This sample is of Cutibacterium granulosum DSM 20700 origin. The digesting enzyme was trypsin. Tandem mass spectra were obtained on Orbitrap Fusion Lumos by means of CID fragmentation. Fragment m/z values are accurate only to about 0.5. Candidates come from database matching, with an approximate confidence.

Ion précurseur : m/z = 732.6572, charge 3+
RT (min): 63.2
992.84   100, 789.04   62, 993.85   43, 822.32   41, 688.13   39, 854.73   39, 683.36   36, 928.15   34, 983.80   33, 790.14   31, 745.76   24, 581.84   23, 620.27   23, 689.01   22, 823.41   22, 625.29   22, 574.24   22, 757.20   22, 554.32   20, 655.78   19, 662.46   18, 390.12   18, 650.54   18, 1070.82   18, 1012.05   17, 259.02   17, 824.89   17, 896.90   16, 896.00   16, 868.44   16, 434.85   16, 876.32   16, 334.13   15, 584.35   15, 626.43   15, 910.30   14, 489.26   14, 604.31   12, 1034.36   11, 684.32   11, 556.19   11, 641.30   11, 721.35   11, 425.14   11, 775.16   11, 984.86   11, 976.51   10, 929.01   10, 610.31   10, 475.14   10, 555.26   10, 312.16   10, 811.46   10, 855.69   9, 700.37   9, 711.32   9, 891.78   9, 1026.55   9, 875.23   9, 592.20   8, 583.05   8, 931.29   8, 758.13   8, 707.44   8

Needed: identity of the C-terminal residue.
Arginine (R)

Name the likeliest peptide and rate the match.
* VIEM(+15.99)MSDPDWWTDVYHR | 0.95

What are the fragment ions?
312.16 (y2) | 475.14 (y3) | 489.26 (b4) | 574.24 (y4) | 581.84 (y8^2+) | 592.20 (a5) | 620.27 (b5) | 688.13 (y10^2+) | 789.04 (y12^2+) | 822.32 (b7) | 823.41 (b7 isotope) | 854.73 (y13^2+) | 928.15 (y14^2+) | 976.51 (y7) | 992.84 (y15^2+) | 1034.36 (b9)

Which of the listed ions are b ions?
b4, b5, b7 and b9.

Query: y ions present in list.
y2, y3, y4, y7, y8, y10, y12, y13, y14 and y15.

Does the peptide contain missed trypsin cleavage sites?
There are none.